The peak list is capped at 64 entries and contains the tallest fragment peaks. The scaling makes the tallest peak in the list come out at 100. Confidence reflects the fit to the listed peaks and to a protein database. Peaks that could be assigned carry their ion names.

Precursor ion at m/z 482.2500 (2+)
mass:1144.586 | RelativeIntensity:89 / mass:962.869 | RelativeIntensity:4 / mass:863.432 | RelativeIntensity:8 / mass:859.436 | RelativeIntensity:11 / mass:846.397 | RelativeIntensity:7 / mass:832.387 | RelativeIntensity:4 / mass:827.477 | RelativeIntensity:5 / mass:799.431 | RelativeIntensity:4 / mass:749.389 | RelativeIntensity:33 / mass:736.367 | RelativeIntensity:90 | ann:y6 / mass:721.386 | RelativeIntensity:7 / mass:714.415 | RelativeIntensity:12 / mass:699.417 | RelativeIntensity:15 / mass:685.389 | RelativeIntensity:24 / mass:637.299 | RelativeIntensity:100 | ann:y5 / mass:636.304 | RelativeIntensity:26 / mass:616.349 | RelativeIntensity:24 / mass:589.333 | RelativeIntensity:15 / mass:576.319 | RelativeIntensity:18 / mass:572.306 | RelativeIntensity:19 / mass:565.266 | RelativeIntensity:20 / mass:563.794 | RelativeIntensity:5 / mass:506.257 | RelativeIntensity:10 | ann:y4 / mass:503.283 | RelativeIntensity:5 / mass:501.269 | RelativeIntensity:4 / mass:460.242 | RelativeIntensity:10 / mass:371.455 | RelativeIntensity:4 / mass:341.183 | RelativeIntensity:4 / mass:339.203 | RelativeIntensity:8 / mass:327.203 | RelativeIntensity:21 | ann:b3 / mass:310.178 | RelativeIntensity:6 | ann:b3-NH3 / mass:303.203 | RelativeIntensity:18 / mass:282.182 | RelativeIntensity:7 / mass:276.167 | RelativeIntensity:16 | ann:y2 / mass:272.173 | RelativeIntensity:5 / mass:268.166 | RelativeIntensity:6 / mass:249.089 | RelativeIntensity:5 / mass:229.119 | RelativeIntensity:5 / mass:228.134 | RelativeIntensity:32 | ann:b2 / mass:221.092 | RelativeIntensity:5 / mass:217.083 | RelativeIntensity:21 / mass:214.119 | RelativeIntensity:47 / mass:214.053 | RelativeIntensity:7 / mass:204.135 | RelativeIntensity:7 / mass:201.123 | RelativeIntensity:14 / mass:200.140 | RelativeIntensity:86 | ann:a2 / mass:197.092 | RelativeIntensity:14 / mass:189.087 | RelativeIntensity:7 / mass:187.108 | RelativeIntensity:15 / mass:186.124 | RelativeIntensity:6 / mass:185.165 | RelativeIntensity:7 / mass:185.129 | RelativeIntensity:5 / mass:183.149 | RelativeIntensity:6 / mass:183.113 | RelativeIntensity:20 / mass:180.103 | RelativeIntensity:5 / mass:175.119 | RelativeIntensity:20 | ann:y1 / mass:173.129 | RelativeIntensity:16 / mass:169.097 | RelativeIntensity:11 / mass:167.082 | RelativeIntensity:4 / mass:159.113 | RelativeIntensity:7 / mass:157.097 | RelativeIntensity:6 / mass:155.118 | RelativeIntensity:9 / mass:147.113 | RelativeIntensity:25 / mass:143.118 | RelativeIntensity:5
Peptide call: NLVMTETR
Posterior probability: 99%
Runners-up: none
Mods: none
Chemical formula: C39H70N12O14S
Precursor mass error: -0.1 ppm
Matched intensity: 35%
Bond coverage: 5 of 7
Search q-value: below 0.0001
Organism: Mus musculus

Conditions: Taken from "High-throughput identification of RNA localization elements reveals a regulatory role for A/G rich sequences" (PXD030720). Biological source: Mus musculus. Cleavage enzyme: trypsin. Measurements were performed with Q Exactive HF as the instrument. Processing: isotope clusters collapsed and converted to charge 1; other peaks left as measured.